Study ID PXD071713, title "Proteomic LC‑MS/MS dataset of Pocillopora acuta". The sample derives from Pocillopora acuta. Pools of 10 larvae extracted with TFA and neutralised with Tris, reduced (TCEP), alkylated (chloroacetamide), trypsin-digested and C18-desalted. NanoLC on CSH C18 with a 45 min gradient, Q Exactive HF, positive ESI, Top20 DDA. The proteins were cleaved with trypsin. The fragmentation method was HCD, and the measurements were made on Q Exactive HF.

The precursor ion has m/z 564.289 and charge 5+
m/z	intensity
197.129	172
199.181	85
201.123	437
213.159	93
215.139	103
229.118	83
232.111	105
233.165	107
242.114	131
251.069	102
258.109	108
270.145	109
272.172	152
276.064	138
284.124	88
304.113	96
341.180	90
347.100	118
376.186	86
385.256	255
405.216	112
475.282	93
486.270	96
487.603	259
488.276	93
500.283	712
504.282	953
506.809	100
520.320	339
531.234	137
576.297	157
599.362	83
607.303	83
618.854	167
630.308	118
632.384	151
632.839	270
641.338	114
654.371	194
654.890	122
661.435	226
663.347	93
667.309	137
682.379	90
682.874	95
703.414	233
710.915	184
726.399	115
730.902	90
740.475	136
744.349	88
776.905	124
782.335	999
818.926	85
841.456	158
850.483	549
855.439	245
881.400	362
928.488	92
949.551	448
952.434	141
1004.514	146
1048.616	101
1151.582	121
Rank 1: KFEFDDVAADC[+57.0215]VLASTVVFAKPPYK
Assignment confidence: very high
Theoretical neutral mass: 2816.4095 Da
Intensity explained: 43%
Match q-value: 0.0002
Observed mass: 2816.409 Da
Residues whose order the peaks leave open: K1-E3, F4-D5, A9-V12, S15-T16, P22-K25
Identified fragments: 504.282 y4+, 632.384 y5+ +K, 703.414 y6+ +A, 850.483 y7+ +F, 949.551 y8+ +V, 475.282 y8++, 1048.616 y9+ +V, 618.854 y11++ +ST, 654.371 y12++ +A, 710.915 y13++ +L, 405.216 b3+ +KFE, 667.309 b5+ +FD, 782.335 b6+ +D, 881.400 b7+ +V, 952.434 b8+ +A, 486.270 y4-H2O+, 258.109 internal-AAD, 347.100 internal-ADC[+57.0215]
Probable co-eluting peptide: KSDEAVNLAFHILNTVDIPR (4+, m/z 563.81): 272.172 y2+, 385.256 y3+, 500.283 y4+, 630.308 b6+, 744.349 b7+